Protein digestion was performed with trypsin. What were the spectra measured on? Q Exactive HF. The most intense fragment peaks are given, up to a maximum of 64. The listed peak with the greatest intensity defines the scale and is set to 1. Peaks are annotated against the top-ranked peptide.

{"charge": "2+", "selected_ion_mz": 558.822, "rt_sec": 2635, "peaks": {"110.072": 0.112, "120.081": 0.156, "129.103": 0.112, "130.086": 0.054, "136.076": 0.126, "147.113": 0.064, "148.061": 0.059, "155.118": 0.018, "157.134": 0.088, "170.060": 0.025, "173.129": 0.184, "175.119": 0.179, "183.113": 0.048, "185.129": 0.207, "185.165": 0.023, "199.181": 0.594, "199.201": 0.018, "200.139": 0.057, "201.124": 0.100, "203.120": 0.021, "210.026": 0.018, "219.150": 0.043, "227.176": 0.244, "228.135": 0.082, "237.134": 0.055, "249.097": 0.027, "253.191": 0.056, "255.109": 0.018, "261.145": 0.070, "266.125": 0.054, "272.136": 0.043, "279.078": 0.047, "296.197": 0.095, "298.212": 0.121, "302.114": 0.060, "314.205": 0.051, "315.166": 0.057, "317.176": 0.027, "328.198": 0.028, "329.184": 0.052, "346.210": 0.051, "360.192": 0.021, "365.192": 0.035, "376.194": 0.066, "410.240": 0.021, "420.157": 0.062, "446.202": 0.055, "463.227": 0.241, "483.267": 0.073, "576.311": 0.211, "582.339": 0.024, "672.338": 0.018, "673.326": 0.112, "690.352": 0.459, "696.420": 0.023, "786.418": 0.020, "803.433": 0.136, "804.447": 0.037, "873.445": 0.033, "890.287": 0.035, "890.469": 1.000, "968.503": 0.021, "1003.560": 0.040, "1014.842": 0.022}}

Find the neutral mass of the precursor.
1115.629 Da, found by subtracting 1.00728 from the m/z and multiplying the difference by 2.

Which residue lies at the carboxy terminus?
R, that is, arginine.

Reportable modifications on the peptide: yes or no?
Nope.

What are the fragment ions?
{"175.119": "y1 +R", "376.194": "y3 +SN", "463.227": "y4 +S", "576.311": "y5 +L", "690.352": "y6 +N", "803.433": "y7 +L", "890.469": "y8 +S", "1003.560": "y9 +L", "227.176": "b2 +LL", "314.205": "b3 +S", "272.136": "y2-NH3", "446.202": "y4-NH3", "672.338": "y6-H2O", "673.326": "y6-NH3", "786.418": "y7-NH3", "873.445": "y8-NH3", "296.197": "b3-H2O", "199.181": "a2", "173.129": "int. LS-CO", "183.113": "int. LS-H2O", "200.139": "int. LN-CO", "201.124": "int. LS", "228.135": "int. LN", "315.166": "int. SLN"}

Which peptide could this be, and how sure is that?
LLSLNLSSNR (secure)

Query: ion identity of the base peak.
m/z 890.469, ion y8, the last 8 residues (SLNLSSNR), charge 1+.

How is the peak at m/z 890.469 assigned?
m/z 890.469: y8, the last 8 residues (SLNLSSNR), charge 1+.

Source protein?
Nuclear RNA export factor 1 (Nxf1, Q99JX7), residues 266 to 275.

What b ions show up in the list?
b2 and b3.